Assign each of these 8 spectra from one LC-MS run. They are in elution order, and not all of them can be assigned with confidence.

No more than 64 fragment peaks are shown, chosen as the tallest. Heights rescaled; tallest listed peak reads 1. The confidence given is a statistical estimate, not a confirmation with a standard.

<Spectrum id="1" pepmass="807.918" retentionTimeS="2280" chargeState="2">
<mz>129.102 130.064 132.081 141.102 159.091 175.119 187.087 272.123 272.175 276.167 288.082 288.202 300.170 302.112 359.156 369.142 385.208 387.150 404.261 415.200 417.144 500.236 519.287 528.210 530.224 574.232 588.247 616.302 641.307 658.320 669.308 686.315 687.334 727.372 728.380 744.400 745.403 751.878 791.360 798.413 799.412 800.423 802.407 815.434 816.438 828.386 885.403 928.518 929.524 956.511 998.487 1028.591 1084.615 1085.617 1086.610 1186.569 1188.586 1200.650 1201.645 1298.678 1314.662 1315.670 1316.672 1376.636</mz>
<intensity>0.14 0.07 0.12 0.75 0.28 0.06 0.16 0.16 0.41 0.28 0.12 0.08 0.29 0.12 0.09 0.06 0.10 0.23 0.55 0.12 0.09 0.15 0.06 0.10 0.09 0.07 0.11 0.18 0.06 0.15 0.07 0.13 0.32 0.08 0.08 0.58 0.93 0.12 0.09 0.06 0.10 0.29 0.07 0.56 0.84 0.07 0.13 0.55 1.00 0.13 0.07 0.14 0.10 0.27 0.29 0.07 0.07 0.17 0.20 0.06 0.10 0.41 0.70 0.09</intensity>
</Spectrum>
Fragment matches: 404.261: y3+ +TRK | 519.287: y4+ +D | 744.400: y6+ +PQ | 815.434: y7+ +A | 928.518: y8+ +I | 1084.615: y10+ +GV | 1314.662: y12+ +DD | 300.170: b2+ +LW | 415.200: b3+ +D | 530.224: b4+ +D | 686.315: b6+ +GV | 129.102: y1-H2O+ | 727.372: y6-NH3+ | 272.175: a2+ | 658.320: a6+ | 798.413: precursor-H2O++ | 272.123: int. DGV | 288.082: int. DDG | 385.208: int. DGVI | 387.150: int. DDGV | 159.091: Imm-W | 728.380: y6-NH3+ M+1 | 745.403: y6+ M+1 | 816.438: y7+ M+1 | 929.524: y8+ M+1 | 1085.617: y10+ M+1 | 1315.670: y12+ M+1
Best hit: LWDDGVIAPQDTRK as its M+1 isotope (confidence 0.99)
Bond coverage: 8 of 13
Source protein: Propionyl CoA carboxylase beta subunit (lpg1827, Q5ZUH1)
Measured neutral mass: 1613.821 Da (M+1 peak)

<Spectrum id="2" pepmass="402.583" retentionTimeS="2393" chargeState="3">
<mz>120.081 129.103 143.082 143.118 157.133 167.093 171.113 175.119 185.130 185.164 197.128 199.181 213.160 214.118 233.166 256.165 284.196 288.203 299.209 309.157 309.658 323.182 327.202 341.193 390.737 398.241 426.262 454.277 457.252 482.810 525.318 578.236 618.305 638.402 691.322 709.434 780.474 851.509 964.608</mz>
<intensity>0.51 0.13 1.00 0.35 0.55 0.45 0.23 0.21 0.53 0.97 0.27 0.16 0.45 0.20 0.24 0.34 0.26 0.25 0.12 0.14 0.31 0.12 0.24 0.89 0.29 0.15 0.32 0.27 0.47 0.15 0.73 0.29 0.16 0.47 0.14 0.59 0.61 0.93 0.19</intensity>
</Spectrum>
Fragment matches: 341.193: y2+ +H(+57.02)K | 454.277: y3+ +L | 525.318: y4+ +A | 638.402: y5+ +I | 709.434: y6+ +A | 780.474: y7+ +A | 390.737: y7++ | 851.509: y8+ +A | 426.262: y8++ | 964.608: y9+ +I | 482.810: y9++ | 143.082: b2+ +AA | 129.103: y1-H2O+ | 323.182: y2-H2O+ | 143.118: int. AV-CO | 157.133: int. IA-CO | 171.113: int. AV | 185.130: int. IA | 185.164: int. VI-CO | 213.160: int. VI | 214.118: int. AAA | 256.165: int. IAA | 284.196: int. AVI | 327.202: int. IAAA
Best hit: AAVIAAAIALH(+57.02)K (confidence 0.70); or AAVIAAAIALHK(+57.02) (confidence 0.05); or something else (confidence 0.25)
Positional isomers that this scan does not fully resolve.
Measured neutral mass: 1204.727 Da

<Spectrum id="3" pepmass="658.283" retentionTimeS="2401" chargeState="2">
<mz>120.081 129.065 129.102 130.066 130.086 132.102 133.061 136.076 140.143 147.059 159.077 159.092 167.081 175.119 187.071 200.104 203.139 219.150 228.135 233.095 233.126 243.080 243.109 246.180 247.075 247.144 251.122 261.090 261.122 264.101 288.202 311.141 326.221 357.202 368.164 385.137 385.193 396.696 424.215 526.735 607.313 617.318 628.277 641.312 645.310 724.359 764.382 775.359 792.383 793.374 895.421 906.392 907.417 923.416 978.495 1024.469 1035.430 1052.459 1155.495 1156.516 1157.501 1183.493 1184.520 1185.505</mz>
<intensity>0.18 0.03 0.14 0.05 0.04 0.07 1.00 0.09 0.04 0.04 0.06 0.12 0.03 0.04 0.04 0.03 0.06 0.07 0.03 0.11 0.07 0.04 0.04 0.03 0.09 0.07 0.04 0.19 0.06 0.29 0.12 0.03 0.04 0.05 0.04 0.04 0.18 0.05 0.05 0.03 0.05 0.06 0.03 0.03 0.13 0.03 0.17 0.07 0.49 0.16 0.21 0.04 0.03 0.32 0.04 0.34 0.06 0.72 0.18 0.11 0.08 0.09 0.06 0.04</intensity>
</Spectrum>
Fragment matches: 133.061: y1+ +N | 264.101: y2+ +M | 385.193: b3+ +NNR | 645.310: b5+ +PY | 792.383: b6+ +F | 396.696: b6++ | 923.416: b7+ +M | 1052.459: b8+ +E | 526.735: b8++ | 1183.493: b9+ +M | 247.075: y2-NH3+ | 368.164: b3-NH3+ | 628.277: b5-NH3+ | 775.359: b6-NH3+ | 906.392: b7-NH3+ | 1035.430: b8-NH3+ | 357.202: a3+ | 617.318: a5+ | 764.382: a6+ | 895.421: a7+ | 1024.469: a8+ | 233.095: int. ME-CO | 233.126: int. PY-CO | 243.080: int. ME-H2O | 261.090: int. ME | 261.122: int. PY | 311.141: int. YF | 120.081: Imm-F | 136.076: Imm-Y
Best hit: NNRPYFMEMN (confidence 0.99)
Bond coverage: 6 of 9
Source protein: Biotin carboxylase (lpg2664, Q5ZS55)
Measured neutral mass: 1314.551 Da
Termini: one end was not made by the enzyme

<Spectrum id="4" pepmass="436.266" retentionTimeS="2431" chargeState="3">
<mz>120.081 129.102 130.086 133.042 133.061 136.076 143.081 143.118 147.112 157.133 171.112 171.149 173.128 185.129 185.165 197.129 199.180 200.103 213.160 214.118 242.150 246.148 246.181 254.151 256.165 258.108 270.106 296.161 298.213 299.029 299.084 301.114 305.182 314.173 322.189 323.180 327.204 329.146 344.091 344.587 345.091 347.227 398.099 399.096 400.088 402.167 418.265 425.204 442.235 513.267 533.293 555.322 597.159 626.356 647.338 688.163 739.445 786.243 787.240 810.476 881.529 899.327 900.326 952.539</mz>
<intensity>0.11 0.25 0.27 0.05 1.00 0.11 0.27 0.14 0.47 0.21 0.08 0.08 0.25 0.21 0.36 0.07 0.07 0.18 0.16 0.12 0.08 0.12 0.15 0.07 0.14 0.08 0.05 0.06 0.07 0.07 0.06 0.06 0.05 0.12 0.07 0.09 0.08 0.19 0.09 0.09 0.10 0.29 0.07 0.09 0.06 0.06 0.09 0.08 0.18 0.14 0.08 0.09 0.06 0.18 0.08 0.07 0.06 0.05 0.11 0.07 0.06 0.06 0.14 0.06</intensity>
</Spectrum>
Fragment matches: 305.182: y2+ +K(+57.02)T | 442.235: y3+ +H | 555.322: y4+ +L | 626.356: y5+ +A | 739.445: y6+ +I | 810.476: y7+ +A | 881.529: y8+ +A | 952.539: y9+ +A | 143.081: b2+ +AA | 242.150: b3+ +V
Best hit: AAVIAAAIALHK(+57.02)T (confidence 0.35); or something else (confidence 0.65)
Measured neutral mass: 1305.776 Da

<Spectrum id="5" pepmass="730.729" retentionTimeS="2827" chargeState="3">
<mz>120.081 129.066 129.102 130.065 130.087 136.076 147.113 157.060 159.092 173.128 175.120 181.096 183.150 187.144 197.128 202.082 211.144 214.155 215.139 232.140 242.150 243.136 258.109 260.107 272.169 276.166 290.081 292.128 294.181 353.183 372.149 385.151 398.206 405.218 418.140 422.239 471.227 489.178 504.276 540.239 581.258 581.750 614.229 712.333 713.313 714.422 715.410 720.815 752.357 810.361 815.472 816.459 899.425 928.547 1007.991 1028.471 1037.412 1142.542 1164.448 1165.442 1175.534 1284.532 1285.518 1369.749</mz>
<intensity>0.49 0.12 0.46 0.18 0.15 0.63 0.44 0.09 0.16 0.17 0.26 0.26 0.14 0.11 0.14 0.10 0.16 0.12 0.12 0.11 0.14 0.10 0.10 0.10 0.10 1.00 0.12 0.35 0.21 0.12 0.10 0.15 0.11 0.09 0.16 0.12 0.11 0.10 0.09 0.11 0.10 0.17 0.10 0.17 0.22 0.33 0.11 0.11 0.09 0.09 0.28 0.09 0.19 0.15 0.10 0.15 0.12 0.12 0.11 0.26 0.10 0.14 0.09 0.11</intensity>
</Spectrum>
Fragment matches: 147.113: y1+ +K | 504.276: y4+ +DNK | 714.422: y6+ +PI | 815.472: y7+ +T | 928.547: y8+ +I | 1369.749: y12+ | 292.128: b2+ +YQ | 405.218: b3+ +L | 129.102: y1-H2O+ | 130.087: y1-NH3+ | 136.076: Imm-Y
Best hit: YQLN(+0.98)STIIEAQITPIDNKK (confidence 0.50); or YQLNSTIIEAQITPIDNKK as its M+1 isotope (confidence 0.30); or something else (confidence 0.20)
The extra dalton could be deamidation or an isotope peak.
Measured neutral mass: 2189.165 Da

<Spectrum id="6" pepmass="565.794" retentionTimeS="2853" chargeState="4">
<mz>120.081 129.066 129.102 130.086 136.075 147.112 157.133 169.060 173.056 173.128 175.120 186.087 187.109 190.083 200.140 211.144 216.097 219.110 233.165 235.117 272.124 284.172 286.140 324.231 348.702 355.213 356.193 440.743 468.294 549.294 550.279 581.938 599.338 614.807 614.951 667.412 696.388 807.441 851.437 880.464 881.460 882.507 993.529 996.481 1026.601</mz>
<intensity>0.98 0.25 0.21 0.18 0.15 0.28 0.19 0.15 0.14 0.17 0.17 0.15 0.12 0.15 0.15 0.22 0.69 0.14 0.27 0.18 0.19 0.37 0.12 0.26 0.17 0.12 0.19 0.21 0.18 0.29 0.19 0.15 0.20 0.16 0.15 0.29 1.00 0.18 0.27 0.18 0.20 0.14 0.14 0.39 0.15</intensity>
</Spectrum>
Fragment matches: 147.112: y1+ +K | 284.172: y2+ +H | 355.213: y3+ +A | 468.294: y4+ +L | 599.338: y5+ +M | 696.388: y6+ +P | 348.702: y6++ | 881.460: y8+ +GQ | 996.481: y9+ +N(+0.98) | 216.097: b2+ +TN | 880.464: b8+ | 440.743: b8++ | 129.102: y1-H2O+ | 130.086: y1-NH3+ | 173.056: int. GD | 186.087: int. GQ | 235.117: int. PH | 272.124: int. GDV | 286.140: int. IGD | 550.279: int. PMLAH | 120.081: Imm-F
Best hit: TNVPHIFAIGDVN(+0.98)GQPMLAHK (confidence 0.90)
Bond coverage: 10 of 20
Source protein: Dihydrolipoyl dehydrogenase (lpdA, Q5ZVD8)
Measured neutral mass: 2259.147 Da

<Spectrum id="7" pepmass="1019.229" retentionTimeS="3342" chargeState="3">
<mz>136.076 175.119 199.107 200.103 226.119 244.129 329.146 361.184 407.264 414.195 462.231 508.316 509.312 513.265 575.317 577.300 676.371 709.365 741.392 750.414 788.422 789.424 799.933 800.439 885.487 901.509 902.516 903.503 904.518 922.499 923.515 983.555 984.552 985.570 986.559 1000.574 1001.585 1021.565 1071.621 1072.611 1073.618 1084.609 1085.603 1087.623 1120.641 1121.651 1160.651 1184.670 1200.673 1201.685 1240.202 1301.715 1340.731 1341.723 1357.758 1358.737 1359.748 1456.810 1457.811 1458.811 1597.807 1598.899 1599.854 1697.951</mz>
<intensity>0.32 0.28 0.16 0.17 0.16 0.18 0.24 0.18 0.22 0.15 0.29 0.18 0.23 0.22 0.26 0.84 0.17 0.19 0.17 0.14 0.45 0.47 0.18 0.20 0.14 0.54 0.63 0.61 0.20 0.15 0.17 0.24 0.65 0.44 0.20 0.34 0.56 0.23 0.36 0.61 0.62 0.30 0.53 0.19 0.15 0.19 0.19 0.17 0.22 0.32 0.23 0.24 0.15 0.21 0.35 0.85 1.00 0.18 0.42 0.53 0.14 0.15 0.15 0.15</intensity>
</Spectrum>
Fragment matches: 175.119: y1+ +R | 361.184: y3+ +GE | 462.231: y4+ +T | 575.317: y5+ +L | 788.422: y7+ +NV | 901.509: y8+ +I | 1000.574: y9+ +V | 1071.621: y10+ +A | 1357.758: y13+ +GTQ | 1456.810: y14+ +V | 244.129: b2+ +KD | 577.300: b5+ +LGY | 983.555: b9+ | 1084.609: b10+ +T | 1340.731: y13-NH3+ | 226.119: b2-H2O+ | 199.107: b4-NH3++ | 676.371: b13-H2O++ | 407.264: int. PPLV | 508.316: int. PPLVT | 513.265: int. PTSQV | 136.076: Imm-Y | 789.424: y7+ M+1 | 902.516: y8+ M+1 | 984.552: b9+ M+1 | 1001.585: y9+ M+1 | 1085.603: b10+ M+1 | 1341.723: y13-NH3+ M+1 | 1457.811: y14+ M+1 | 1458.811: y14+ M+2
Best hit: KDLGYPPLVTPTSQVVGTQAVINVLTGER as its M+3 isotope (confidence 0.80); or KDLGYPPLVTPTSQVVGTQ(+0.98)AVINVLTGER as its M+2 isotope (confidence 0.20)
The extra dalton could be deamidation or an isotope peak.
Source protein: Oxaloacetate decarboxylase alpha subunit (lpg0466, Q5ZYA6)
Measured neutral mass: 3054.665 Da (M+3 peak)

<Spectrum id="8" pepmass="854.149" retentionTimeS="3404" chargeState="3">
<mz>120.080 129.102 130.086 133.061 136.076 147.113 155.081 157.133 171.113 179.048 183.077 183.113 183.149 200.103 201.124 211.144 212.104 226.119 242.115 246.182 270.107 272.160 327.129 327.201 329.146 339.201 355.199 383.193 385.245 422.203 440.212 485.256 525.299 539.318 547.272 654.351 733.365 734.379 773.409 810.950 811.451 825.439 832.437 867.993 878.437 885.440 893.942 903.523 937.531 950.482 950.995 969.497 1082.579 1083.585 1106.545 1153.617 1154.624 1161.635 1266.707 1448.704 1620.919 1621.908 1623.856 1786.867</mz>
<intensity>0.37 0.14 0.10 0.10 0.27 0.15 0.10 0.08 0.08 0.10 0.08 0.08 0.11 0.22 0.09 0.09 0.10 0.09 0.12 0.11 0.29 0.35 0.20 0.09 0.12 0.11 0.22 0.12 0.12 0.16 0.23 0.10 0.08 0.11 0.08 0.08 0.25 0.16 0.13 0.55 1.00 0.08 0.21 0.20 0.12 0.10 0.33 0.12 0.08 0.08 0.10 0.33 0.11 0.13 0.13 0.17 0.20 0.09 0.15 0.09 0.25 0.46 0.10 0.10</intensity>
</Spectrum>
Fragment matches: 147.113: y1+ +K | 246.182: y2+ +V | 547.272: y5+ +GDE | 733.365: y7+ +SV | 832.437: y8+ +V | 969.497: y9+ +H | 485.256: y9++ | 1082.579: y10+ +I | 1153.617: y11+ +A | 1266.707: y12+ +I | 1620.919: y16+ | 810.950: y16++ | 171.113: b2+ +IG | 440.212: b5+ +PGD | 654.351: b7+ +IT | 937.531: b10+ +VAI | 129.102: y1-H2O+ | 130.086: y1-NH3+ | 422.203: b5-H2O+ | 212.104: int. GPG | 242.115: int. PGS | 270.107: int. PGD | 272.160: int. TVA | 327.129: int. GPGD | 339.201: int. AIPG | 355.199: int. IPGS | 383.193: int. PGDI | 385.245: int. ITVA | 539.318: int. PGSIIA | 811.451: y16++ M+1 | 1083.585: y10+ M+1 | 1154.624: y11+ M+1
Best hit: IGPGDITVAIPGSIIAIHVSVGDEVK as its M+3 isotope (confidence 0.99)
Bond coverage: 13 of 25
Source protein: Oxaloacetate decarboxylase alpha subunit (lpg0466, Q5ZYA6)
Measured neutral mass: 2559.425 Da (M+3 peak)

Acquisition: The study's record names Legionella pneumophila subsp. pneumophila and Legionella pneumophila subsp. pneumophila str. Philadelphia 1. Protein digestion was performed with trypsin. Instrument: Orbitrap Exploris 240.